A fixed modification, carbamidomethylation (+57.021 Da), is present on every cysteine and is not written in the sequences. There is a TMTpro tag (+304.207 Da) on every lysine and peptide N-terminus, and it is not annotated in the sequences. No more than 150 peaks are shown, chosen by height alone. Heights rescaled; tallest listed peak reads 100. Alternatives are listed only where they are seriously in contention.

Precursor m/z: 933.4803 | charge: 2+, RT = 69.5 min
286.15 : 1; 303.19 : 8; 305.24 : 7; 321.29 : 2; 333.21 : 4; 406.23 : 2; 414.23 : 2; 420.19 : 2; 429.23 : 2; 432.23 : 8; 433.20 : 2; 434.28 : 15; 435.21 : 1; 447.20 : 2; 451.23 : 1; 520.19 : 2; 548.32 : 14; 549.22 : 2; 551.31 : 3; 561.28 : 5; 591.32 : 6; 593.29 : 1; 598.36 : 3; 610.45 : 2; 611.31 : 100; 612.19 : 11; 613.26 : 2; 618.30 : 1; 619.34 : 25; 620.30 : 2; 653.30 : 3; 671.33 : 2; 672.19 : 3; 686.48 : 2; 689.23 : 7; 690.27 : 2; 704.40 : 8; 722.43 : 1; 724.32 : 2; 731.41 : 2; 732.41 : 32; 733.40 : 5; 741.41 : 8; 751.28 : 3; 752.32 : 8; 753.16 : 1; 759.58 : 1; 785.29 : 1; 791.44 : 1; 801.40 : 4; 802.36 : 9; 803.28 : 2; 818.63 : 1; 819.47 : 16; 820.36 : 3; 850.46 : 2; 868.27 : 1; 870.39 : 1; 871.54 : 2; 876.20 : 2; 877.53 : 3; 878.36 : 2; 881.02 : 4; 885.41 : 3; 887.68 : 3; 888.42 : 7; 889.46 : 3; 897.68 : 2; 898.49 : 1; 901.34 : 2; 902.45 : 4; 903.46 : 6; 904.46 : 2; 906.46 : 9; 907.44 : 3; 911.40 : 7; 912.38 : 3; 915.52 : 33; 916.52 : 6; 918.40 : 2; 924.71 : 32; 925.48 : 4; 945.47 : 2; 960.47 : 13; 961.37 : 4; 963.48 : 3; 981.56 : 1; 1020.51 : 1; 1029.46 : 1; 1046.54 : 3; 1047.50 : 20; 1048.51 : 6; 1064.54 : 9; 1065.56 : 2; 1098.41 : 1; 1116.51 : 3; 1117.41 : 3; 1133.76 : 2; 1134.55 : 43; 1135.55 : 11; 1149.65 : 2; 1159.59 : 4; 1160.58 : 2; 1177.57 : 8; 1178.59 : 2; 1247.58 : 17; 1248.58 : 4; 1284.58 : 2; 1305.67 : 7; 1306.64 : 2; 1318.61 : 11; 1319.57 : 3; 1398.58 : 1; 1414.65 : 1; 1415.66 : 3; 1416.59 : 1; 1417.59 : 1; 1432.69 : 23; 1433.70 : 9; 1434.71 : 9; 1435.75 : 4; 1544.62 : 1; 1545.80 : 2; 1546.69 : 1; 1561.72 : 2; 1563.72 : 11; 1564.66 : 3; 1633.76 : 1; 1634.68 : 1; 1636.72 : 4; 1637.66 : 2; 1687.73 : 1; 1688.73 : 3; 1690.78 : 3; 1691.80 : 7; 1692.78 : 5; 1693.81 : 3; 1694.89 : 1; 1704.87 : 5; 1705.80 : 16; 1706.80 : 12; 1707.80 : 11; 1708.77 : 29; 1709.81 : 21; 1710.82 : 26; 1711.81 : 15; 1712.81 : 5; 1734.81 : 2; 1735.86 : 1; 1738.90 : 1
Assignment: ENALSSGTLQEEQR
Confidence: 99%
Lower-ranked matches: -
Formula: C70[13C]7H129N21[15N]2O30
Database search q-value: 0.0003
Source protein: A-kinase anchor protein 13 (AKAP13, Q12802)
Position in protein: 939-952
Precursor neutral mass: 1864.946 Da
Order taken from the database: none
Marked peaks:
303.19	y2
406.23	a1
432.23	y3
433.20	y3 M+1
434.28	b1
435.21	b1 M+1
548.32	b2
549.22	b2 M+1
561.28	y4
591.32	a3
619.34	b3
620.30	b3 M+1
671.33	y5-H2O
672.19	y5-NH3
689.23	y5
690.27	y5 M+1
704.40	a4
732.41	b4
733.40	b4 M+1
801.40	b5-H2O
802.36	y6
803.28	y6 M+1
819.47	b5
820.36	b5 M+1
885.41	y7-H2O
888.42	b6-H2O
903.46	y7
904.46	y7 M+1
906.46	b6
907.44	b6 M+1
924.71	precursor-H2O²⁺
960.47	y8
961.37	y8 M+1
963.48	b7
1046.54	b8-H2O
1047.50	y9
1048.51	y9 M+1
1064.54	b8
1065.56	b8 M+1
1116.51	y10-H2O
1134.55	y10
1135.55	y10 M+1
1159.59	b9-H2O
1177.57	b9
1178.59	b9 M+1
1247.58	y11
1248.58	y11 M+1
1305.67	b10
1306.64	b10 M+1
1318.61	y12
1319.57	y12 M+1
1415.66	y13-NH3
1416.59	y13-NH3 M+1
1432.69	y13
1433.70	y13 M+1
1563.72	b12
1564.66	b12 M+1
1691.80	b13
1692.78	b13 M+1

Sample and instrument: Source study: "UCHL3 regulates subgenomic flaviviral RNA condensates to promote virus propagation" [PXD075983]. In terms of species, the sample is from Homo sapiens. The digest was prepared with trypsin. These are CID spectra acquired on Q Exactive HF. Fragment m/z values are accurate only to about 0.5.